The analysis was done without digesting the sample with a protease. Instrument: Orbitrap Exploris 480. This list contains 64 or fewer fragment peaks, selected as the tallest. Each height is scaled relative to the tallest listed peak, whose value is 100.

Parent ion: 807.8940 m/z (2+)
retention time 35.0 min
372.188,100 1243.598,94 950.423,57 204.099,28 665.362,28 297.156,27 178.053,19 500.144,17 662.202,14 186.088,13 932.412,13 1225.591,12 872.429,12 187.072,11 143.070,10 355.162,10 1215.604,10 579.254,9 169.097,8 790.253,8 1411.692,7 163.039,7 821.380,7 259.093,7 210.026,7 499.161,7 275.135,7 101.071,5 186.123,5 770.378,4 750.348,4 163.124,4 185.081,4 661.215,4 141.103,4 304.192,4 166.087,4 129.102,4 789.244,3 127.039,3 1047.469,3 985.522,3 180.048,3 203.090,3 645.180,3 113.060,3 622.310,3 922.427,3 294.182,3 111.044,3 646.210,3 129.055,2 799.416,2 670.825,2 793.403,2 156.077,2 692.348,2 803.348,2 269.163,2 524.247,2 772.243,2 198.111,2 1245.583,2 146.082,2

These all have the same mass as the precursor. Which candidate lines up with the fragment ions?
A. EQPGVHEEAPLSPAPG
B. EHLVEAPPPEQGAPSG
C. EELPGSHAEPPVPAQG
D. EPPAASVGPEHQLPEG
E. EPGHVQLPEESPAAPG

Answer: C

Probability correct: 99%
Annotation: 204.10 [y2] | 275.14 [y3] | 372.19 [y4] | 665.36 [y7] | 259.09 [b2] | 750.35 [b7] | 821.38 [b8] | 950.42 [b9] | 1047.47 [b10] | 524.25 [b10++] | 1243.60 [b12] | 670.83 [b13++] | 1411.69 [b14] | 770.38 [b15++] | 186.09 [y2-H2O] | 187.07 [y2-NH3] | 355.16 [y4-NH3] | 932.41 [b9-H2O] | 1225.59 [b12-H2O] | 922.43 [a9] | 1215.60 [a12] | 141.10 [PA-CO internal] | 169.10 [PA internal] | 294.18 [PPV internal] | 297.16 [PAQ internal] | 579.25 [PGSHAE internal] | 101.07 [imm(Q)]